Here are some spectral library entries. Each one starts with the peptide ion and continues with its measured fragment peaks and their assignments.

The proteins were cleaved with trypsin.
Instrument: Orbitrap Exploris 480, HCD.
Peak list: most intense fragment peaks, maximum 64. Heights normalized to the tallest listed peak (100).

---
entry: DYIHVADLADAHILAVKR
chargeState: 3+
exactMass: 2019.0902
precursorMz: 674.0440
peak_mz: [110.072, 120.082, 129.103, 136.077, 141.103, 147.114, 169.098, 175.120, 209.104, 209.141, 237.136, 251.104, 251.152, 278.156, 279.100, 402.284, 418.780, 454.299, 465.729, 473.323, 501.248, 511.813, 522.274, 529.243, 543.649, 547.330, 581.348, 581.677, 586.407, 603.872, 628.311, 636.037, 638.824, 642.354, 647.322, 660.344, 661.322, 668.372, 696.905, 699.348, 699.490, 717.855, 722.353, 746.441, 793.388, 802.479, 807.416, 814.378, 814.970, 835.441, 836.559, 871.515, 894.446, 907.605, 927.466, 998.505, 1022.630, 1055.515, 1066.493, 1093.663, 1113.528, 1179.565, 1184.565, 1392.815]
rel_int: [100, 7, 18, 7, 8, 7, 12, 28, 9, 12, 20, 28, 13, 7, 33, 7, 22, 37, 7, 23, 11, 8, 7, 41, 59, 8, 13, 16, 84, 16, 24, 7, 15, 6, 10, 12, 23, 9, 70, 8, 60, 8, 8, 60, 10, 7, 7, 14, 44, 7, 22, 9, 7, 9, 8, 6, 12, 8, 18, 12, 19, 12, 26, 11]
annotation: ["imm H", null, null, "imm Y", null, null, null, "y1", "int(AH)", "int(HV-CO)", "int(HV)", "a2", "int(IH)", null, "b2", "y3", "y7^2", "y8^2", null, "y4", "a4", "y9^2", null, "b4", "y15^3", "y10^2", "y16^3", null, "y5", "y11^2", "b5", null, null, null, null, null, "b12^2", "precursor-NH3^3", "y13^2", "b6", "y6", "b13^2", null, "y14^2", null, null, null, "b7", "y15^2", null, "y7", "y16^2", null, null, "b8", "b9", "y9", null, null, "y10", "b10", null, "b11", "y13"]
Reliability: very strong, 99%